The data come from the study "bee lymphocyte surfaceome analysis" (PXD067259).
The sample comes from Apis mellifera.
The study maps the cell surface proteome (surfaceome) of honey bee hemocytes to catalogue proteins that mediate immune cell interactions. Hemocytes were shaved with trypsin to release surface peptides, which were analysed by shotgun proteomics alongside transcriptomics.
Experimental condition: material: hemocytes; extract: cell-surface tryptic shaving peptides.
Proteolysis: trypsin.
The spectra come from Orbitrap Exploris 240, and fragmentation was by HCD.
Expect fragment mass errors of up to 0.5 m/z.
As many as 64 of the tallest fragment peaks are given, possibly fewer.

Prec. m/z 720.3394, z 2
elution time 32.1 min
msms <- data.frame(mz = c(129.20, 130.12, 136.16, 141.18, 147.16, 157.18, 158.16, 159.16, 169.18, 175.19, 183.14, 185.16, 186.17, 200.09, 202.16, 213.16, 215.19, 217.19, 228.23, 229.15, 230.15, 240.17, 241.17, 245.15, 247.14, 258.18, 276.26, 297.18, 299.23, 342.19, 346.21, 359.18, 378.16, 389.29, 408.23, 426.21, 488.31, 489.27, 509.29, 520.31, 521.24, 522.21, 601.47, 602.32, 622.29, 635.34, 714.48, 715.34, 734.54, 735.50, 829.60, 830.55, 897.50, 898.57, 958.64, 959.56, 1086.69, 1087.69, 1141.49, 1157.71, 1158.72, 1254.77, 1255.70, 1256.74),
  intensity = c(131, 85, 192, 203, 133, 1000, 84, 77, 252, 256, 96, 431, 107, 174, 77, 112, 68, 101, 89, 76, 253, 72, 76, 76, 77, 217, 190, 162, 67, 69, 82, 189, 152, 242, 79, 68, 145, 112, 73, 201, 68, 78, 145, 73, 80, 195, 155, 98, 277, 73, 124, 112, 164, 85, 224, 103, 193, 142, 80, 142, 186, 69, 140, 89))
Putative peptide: ALNDEYVDMIEK [0.99]
Formula: C62H98N14O23S | Intensity explained: 42% | Backbone bonds with an ion: 9 of 11 | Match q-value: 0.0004 | Taxon: Apis mellifera | Order not fixed by the main ion series: A1-L2, D4-E5
Peak identities: 129.20: y1-H2O, 136.16: immonium Y, 147.16: y1, 157.18: a2, 185.16: b2, 258.18: y2-H2O, 276.26: y2, 299.23: b3, 389.29: y3, 520.31: y4, 521.24: y4 iso1, 635.34: y5, 734.54: y6, 735.50: y6 iso1, 897.50: y7, 898.57: y7 iso1, 1141.49: y9, 1255.70: y10, 1256.74: y10 iso1